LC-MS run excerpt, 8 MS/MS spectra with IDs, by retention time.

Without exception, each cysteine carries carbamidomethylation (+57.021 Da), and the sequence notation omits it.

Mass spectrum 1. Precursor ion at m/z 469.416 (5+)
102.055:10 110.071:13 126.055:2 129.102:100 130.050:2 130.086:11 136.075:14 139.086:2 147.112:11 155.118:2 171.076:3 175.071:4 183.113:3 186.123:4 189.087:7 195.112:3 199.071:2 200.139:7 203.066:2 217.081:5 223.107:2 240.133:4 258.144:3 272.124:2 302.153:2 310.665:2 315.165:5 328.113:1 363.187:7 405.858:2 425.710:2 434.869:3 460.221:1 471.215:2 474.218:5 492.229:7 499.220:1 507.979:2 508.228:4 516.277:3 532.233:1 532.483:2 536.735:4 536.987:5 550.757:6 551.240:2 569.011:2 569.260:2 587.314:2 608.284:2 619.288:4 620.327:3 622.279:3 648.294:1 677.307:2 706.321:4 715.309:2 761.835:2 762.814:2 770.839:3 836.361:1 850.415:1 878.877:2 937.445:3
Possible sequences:
#1 AKDSGKSEESSHYSTEKESEK 99%
Matched peaks:
102.055 10 immonium E
110.071 13 immonium H
126.055 2 ?
129.102 100 y1-H2O
130.050 2 ?
130.086 11 y1-NH3
136.075 14 immonium Y
139.086 2 ?
147.112 11 y1
155.118 2 ?
171.076 3 internal ST-H2O
175.071 4 internal SS
183.113 3 b2-NH3
186.123 4 internal GK
189.087 7 internal ST
195.112 3 ?
199.071 2 internal SE-H2O
200.139 7 b2
203.066 2 internal DS
217.081 5 internal SE
223.107 2 ?
240.133 4 ?
258.144 3 y2-H2O
272.124 2 ?
302.153 2 y5-NH3^2
310.665 2 y5^2
315.165 5 b3
328.113 1 ?
363.187 7 y3
405.858 2 ?
425.710 2 y7^2
434.869 3 ?
460.221 1 y8-H2O^2
471.215 2 y12^3
474.218 5 y4-H2O
492.229 7 y4
499.220 1 ?
507.979 2 ?
508.228 4 ?
516.277 3 ?
532.233 1 b15^3
532.483 2 ?
536.735 4 ?
536.987 5 ?
550.757 6 y9^2
551.240 2 ?
569.011 2 ?
569.260 2 ?
587.314 2 b6
608.284 2 ?
619.288 4 y10^2
620.327 3 y5
622.279 3 b12^2
648.294 1 ?
677.307 2 ?
706.321 4 y12^2
715.309 2 y19^3
761.835 2 y13-H2O^2
762.814 2 ?
770.839 3 y13^2
836.361 1 ?
850.415 1 y7
878.877 2 y15^2
937.445 3 y8

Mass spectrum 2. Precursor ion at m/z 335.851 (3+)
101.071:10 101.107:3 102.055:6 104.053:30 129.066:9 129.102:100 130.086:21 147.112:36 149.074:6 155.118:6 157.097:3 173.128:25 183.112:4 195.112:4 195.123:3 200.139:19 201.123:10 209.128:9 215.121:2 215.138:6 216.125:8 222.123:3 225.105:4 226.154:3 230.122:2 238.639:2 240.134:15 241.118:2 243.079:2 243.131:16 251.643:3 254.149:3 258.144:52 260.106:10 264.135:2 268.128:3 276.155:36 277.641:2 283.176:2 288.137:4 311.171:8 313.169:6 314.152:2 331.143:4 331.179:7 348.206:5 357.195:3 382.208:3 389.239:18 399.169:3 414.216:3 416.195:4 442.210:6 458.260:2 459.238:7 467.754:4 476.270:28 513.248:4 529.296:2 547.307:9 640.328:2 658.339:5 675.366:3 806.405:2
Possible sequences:
#1 AKMQASIEK 99%
Matched peaks:
101.071 10 immonium Q
101.107 3 immonium K
102.055 6 immonium E
104.053 30 immonium M
129.066 9 ?
129.102 100 y1-H2O
130.086 21 y1-NH3
147.112 36 y1
149.074 6 ?
155.118 6 ?
157.097 3 ?
173.128 25 internal SI-CO
183.112 4 b2-NH3
195.112 4 ?
195.123 3 y3^2
200.139 19 b2
201.123 10 internal SI
209.128 9 ?
215.121 2 ?
215.138 6 ?
216.125 8 ?
222.123 3 ?
225.105 4 ?
226.154 3 ?
230.122 2 b4^2
238.639 2 y4^2
240.134 15 ?
241.118 2 ?
243.079 2 ?
243.131 16 ?
251.643 3 ?
254.149 3 ?
258.144 52 y2-H2O
260.106 10 internal MQ
264.135 2 ?
268.128 3 ?
276.155 36 y2
277.641 2 ?
283.176 2 ?
288.137 4 ?
311.171 8 ?
313.169 6 b3-H2O
314.152 2 b3-NH3
331.143 4 internal MQA
331.179 7 b3
348.206 5 ?
357.195 3 ?
382.208 3 ?
389.239 18 y3
399.169 3 ?
414.216 3 ?
416.195 4 ?
442.210 6 b4-NH3
458.260 2 y4-H2O
459.238 7 b4
467.754 4 y8^2
476.270 28 y4
513.248 4 b5-NH3
529.296 2 y5-H2O
547.307 9 y5
640.328 2 ?
658.339 5 y6-NH3
675.366 3 y6
806.405 2 y7

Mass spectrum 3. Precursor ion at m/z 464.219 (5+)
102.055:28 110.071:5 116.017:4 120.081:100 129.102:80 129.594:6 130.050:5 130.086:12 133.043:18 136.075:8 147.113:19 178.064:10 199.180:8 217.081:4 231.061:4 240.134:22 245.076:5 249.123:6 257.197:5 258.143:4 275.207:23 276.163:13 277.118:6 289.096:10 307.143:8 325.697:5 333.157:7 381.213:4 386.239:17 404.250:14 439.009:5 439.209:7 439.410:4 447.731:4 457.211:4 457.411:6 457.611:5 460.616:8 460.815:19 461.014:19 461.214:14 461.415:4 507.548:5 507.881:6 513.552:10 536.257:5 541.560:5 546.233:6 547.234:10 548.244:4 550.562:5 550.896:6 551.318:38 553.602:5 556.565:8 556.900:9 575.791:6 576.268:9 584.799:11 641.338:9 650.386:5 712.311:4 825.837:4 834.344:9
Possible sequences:
#1 CQKEFEKDKDDDEVFEKK 99%
Matched peaks:
102.055 28 immonium E
110.071 5 ?
116.017 4 ?
120.081 100 immonium F
129.102 80 y1-H2O
129.594 6 y2-NH3^2
130.050 5 ?
130.086 12 y1-NH3
133.043 18 a1
136.075 8 ?
147.113 19 y1
178.064 10 ?
199.180 8 ?
217.081 4 internal DE-CO
231.061 4 internal DD
240.134 22 internal KE-H2O
245.076 5 internal DE
249.123 6 internal EF-CO
257.197 5 y2-H2O
258.143 4 internal KE
275.207 23 y2
276.163 13 y4^2
277.118 6 internal EF
289.096 10 b2
307.143 8 ?
325.697 5 y5^2
333.157 7 ?
381.213 4 y6-H2O^2
386.239 17 y3-H2O
404.250 14 y3
439.009 5 ?
439.209 7 ?
439.410 4 ?
447.731 4 y7^2
457.211 4 ?
457.411 6 ?
457.611 5 ?
460.616 8 precursor-H2O^5
460.815 19 precursor-NH3^5
461.014 19 precursor-NH3^5+i
461.214 14 precursor-NH3^5+2i
461.415 4 precursor-NH3^5+3i
507.548 5 ?
507.881 6 ?
513.552 10 b12^3
536.257 5 ?
541.560 5 ?
546.233 6 b4
547.234 10 ?
548.244 4 ?
550.562 5 ?
550.896 6 ?
551.318 38 y4
553.602 5 ?
556.565 8 b13^3
556.900 9 b13^3+i
575.791 6 ?
576.268 9 ?
584.799 11 ?
641.338 9 ?
650.386 5 y5
712.311 4 b11^2
825.837 4 b13-NH3^2
834.344 9 b13^2

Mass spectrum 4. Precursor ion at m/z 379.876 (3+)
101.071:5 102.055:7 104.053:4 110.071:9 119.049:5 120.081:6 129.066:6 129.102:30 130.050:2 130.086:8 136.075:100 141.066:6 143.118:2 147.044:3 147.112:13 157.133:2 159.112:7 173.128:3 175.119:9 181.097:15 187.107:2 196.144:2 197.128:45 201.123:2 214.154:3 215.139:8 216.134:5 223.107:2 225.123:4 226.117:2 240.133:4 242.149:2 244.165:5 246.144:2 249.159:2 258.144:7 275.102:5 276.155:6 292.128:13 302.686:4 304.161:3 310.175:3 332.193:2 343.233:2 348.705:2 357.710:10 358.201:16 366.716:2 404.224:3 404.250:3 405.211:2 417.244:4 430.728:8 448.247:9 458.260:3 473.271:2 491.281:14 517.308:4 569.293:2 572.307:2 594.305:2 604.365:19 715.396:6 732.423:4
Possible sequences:
#1 ELYQLSKEK 99%
Matched peaks:
101.071 5 immonium Q
102.055 7 a1
104.053 4 ?
110.071 9 ?
119.049 5 ?
120.081 6 ?
129.066 6 ?
129.102 30 y1-H2O
130.050 2 ?
130.086 8 y1-NH3
136.075 100 immonium Y
141.066 6 ?
143.118 2 ?
147.044 3 ?
147.112 13 y1
157.133 2 ?
159.112 7 ?
173.128 3 internal LS-CO
175.119 9 ?
181.097 15 ?
187.107 2 ?
196.144 2 ?
197.128 45 ?
201.123 2 internal LS
214.154 3 internal QL-CO
215.139 8 a2
216.134 5 internal SK
223.107 2 ?
225.123 4 b2-H2O
226.117 2 ?
240.133 4 ?
242.149 2 internal QL
244.165 5 ?
246.144 2 y4^2
249.159 2 ?
258.144 7 y2-H2O
275.102 5 ?
276.155 6 y2
292.128 13 internal YQ
302.686 4 y5^2
304.161 3 ?
310.175 3 ?
332.193 2 ?
343.233 2 ?
348.705 2 ?
357.710 10 y6-H2O^2
358.201 16 y6-NH3^2
366.716 2 y6^2
404.224 3 ?
404.250 3 y3
405.211 2 internal LYQ
417.244 4 ?
430.728 8 ?
448.247 9 y7^2
458.260 3 internal LSKE
473.271 2 y4-H2O
491.281 14 y4
517.308 4 ?
569.293 2 ?
572.307 2 ?
594.305 2 ?
604.365 19 y5
715.396 6 y6-NH3
732.423 4 y6

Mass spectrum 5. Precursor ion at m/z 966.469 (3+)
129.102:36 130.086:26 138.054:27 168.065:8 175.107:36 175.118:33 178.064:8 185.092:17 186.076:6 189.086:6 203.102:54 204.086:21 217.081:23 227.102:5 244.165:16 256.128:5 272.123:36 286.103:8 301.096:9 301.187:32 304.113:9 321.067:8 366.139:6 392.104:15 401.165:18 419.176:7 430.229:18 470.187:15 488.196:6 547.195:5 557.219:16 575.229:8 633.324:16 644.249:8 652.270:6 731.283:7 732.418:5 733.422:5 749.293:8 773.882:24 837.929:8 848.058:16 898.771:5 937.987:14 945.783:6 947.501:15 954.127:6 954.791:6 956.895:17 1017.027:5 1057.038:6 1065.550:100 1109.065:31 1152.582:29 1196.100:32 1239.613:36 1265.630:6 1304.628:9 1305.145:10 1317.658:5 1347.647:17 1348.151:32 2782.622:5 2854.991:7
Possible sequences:
#1 TTSESSSSPSASLKGPTSQESQLNAMKR via the M+1 peak 90%
Matched peaks:
129.102 36 ?
130.086 26 ?
138.054 27 ?
168.065 8 ?
175.107 36 a2
175.118 33 y1
178.064 8 ?
185.092 17 b2-H2O
186.076 6 ?
189.086 6 internal TS
203.102 54 b2
204.086 21 ?
217.081 23 internal SE
227.102 5 ?
244.165 16 ?
256.128 5 internal PSA
272.123 36 b3-H2O
286.103 8 internal SES-H2O
301.096 9 ?
301.187 32 ?
304.113 9 internal SES
321.067 8 ?
366.139 6 ?
392.104 15 ?
401.165 18 b4-H2O
419.176 7 b4
430.229 18 ?
470.187 15 ?
488.196 6 b5-H2O
547.195 5 ?
557.219 16 ?
575.229 8 b6-H2O
633.324 16 ?
644.249 8 ?
652.270 6 ?
731.283 7 ?
732.418 5 y6
733.422 5 y6+i
749.293 8 b8-H2O
773.882 24 y14^2
837.929 8 y15^2
848.058 16 ?
898.771 5 y26^3
937.987 14 y17^2
945.783 6 ?
947.501 15 y8
954.127 6 ?
954.791 6 ?
956.895 17 ?
1017.027 5 y19^2
1057.038 6 y20-NH3^2
1065.550 100 y20^2
1109.065 31 y21^2
1152.582 29 y22^2
1196.100 32 y23^2
1239.613 36 y24^2
1265.630 6 ?
1304.628 9 ?
1305.145 10 ?
1317.658 5 ?
1347.647 17 y26^2
1348.151 32 y26^2+i
2782.622 5 ?
2854.991 7 ?

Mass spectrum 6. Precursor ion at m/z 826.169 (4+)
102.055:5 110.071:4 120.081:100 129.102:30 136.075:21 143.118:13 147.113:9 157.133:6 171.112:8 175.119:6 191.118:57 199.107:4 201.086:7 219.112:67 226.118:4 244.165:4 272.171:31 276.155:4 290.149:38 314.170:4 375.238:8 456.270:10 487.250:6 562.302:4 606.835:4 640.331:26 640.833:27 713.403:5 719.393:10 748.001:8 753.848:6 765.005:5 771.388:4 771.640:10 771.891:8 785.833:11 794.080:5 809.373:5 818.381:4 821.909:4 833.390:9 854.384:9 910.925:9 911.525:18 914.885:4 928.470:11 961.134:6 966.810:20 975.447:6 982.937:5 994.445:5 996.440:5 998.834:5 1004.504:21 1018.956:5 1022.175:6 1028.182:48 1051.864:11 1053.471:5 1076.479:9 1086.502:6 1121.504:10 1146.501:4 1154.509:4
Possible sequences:
#1 FAALDNEEEDKEEEIIKEKEPPKQGKEK via the M+1 peak 90%
Matched peaks:
102.055 5 immonium E
110.071 4 ?
120.081 100 immonium F
129.102 30 y1-H2O
136.075 21 ?
143.118 13 ?
147.113 9 y1
157.133 6 ?
171.112 8 ?
175.119 6 ?
191.118 57 a2
199.107 4 ?
201.086 7 ?
219.112 67 b2
226.118 4 ?
244.165 4 ?
272.171 31 ?
276.155 4 y2
290.149 38 b3
314.170 4 ?
375.238 8 ?
456.270 10 y8^2
487.250 6 ?
562.302 4 ?
606.835 4 ?
640.331 26 ?
640.833 27 ?
713.403 5 y12^2
719.393 10 ?
748.001 8 ?
753.848 6 ?
765.005 5 ?
771.388 4 y26^4
771.640 10 y26^4+i
771.891 8 y26^4+2i
785.833 11 ?
794.080 5 ?
809.373 5 ?
818.381 4 ?
821.909 4 ?
833.390 9 ?
854.384 9 ?
910.925 9 ?
911.525 18 y8
914.885 4 ?
928.470 11 y23^3
961.134 6 ?
966.810 20 y24^3
975.447 6 ?
982.937 5 ?
994.445 5 ?
996.440 5 ?
998.834 5 ?
1004.504 21 y25^3
1018.956 5 ?
1022.175 6 ?
1028.182 48 y26^3
1051.864 11 y27^3
1053.471 5 ?
1076.479 9 ?
1086.502 6 ?
1121.504 10 ?
1146.501 4 ?
1154.509 4 ?

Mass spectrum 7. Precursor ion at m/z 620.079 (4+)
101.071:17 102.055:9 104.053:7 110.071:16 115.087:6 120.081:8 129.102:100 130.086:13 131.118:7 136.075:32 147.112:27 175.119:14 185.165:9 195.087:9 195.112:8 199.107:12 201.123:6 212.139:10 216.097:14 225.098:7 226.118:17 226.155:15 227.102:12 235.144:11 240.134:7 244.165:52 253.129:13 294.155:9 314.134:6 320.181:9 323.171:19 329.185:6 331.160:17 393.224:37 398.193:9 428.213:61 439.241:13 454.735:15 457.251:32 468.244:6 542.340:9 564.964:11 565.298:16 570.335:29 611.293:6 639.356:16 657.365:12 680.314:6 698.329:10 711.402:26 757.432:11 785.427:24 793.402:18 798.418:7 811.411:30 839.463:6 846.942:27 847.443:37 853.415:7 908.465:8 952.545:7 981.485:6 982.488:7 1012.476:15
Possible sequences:
#1 RAAASLSQPEEEQKLQPELQPK 90%
Matched peaks:
101.071 17 immonium Q
102.055 9 immonium E
104.053 7 ?
110.071 16 ?
115.087 6 ?
120.081 8 ?
129.102 100 y1-H2O
130.086 13 y1-NH3
131.118 7 ?
136.075 32 ?
147.112 27 y1
175.119 14 ?
185.165 9 ?
195.087 9 ?
195.112 8 ?
199.107 12 ?
201.123 6 ?
212.139 10 ?
216.097 14 ?
225.098 7 ?
226.118 17 ?
226.155 15 y2-H2O
227.102 12 ?
235.144 11 ?
240.134 7 ?
244.165 52 y2
253.129 13 ?
294.155 9 ?
314.134 6 ?
320.181 9 b7-H2O^2
323.171 19 ?
329.185 6 b7^2
331.160 17 ?
393.224 37 ?
398.193 9 ?
428.213 61 ?
439.241 13 b5-H2O
454.735 15 ?
457.251 32 b5
468.244 6 internal LQPE
542.340 9 a6
564.964 11 y14^3
565.298 16 internal PELQP
570.335 29 b6
611.293 6 ?
639.356 16 b7-H2O
657.365 12 b7
680.314 6 ?
698.329 10 ?
711.402 26 y6
757.432 11 a8
785.427 24 b8
793.402 18 ?
798.418 7 y13^2
811.411 30 b15-NH3^2
839.463 6 y7
846.942 27 y14^2
847.443 37 y14^2+i
853.415 7 ?
908.465 8 ?
952.545 7 y8
981.485 6 ?
982.488 7 ?
1012.476 15 ?

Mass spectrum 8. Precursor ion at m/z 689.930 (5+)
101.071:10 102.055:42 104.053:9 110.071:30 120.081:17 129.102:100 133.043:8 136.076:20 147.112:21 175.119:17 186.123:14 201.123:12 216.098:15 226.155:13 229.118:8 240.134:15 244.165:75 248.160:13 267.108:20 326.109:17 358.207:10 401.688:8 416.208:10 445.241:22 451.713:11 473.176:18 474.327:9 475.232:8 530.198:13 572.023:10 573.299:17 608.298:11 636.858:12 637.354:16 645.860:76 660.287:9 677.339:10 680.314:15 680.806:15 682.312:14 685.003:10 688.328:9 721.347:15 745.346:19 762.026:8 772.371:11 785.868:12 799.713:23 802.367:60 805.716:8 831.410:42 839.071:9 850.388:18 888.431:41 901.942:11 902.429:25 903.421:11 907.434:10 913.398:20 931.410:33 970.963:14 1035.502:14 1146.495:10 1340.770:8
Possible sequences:
#1 GKGSLGSQGAKDEPEEELQKGMGTVEGGDQSNPK via the M+1 peak 90%
Matched peaks:
101.071 10 immonium Q
102.055 42 immonium E
104.053 9 immonium M
110.071 30 ?
120.081 17 ?
129.102 100 y1-H2O
133.043 8 ?
136.076 20 ?
147.112 21 y1
175.119 17 ?
186.123 14 b2
201.123 12 ?
216.098 15 ?
226.155 13 y2-H2O
229.118 8 ?
240.134 15 ?
244.165 75 y2
248.160 13 ?
267.108 20 ?
326.109 17 ?
358.207 10 y3
401.688 8 y8^2
416.208 10 ?
445.241 22 y4
451.713 11 ?
473.176 18 ?
474.327 9 ?
475.232 8 ?
530.198 13 ?
572.023 10 ?
573.299 17 y5
608.298 11 b13^2
636.858 12 ?
637.354 16 ?
645.860 76 ?
660.287 9 ?
677.339 10 ?
680.314 15 ?
680.806 15 ?
682.312 14 ?
685.003 10 ?
688.328 9 y6
721.347 15 b15^2
745.346 19 y7
762.026 8 ?
772.371 11 ?
785.868 12 b16^2
799.713 23 ?
802.367 60 y8
805.716 8 b24^3
831.410 42 ?
839.071 9 ?
850.388 18 b17^2
888.431 41 ?
901.942 11 ?
902.429 25 ?
903.421 11 ?
907.434 10 ?
913.398 20 y9-H2O
931.410 33 y9
970.963 14 b19^2
1035.502 14 ?
1146.495 10 ?
1340.770 8 ?

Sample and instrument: This sample is of Homo sapiens origin. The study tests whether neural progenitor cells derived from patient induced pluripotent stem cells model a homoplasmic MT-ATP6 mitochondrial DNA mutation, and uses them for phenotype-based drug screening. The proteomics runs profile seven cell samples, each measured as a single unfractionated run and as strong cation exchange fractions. The sample: method: strong cation exchange fractionation; extract: strong cation exchange peptide fraction; fraction: SCX fraction 5. The digest was prepared with trypsin. Fragmentation by HCD.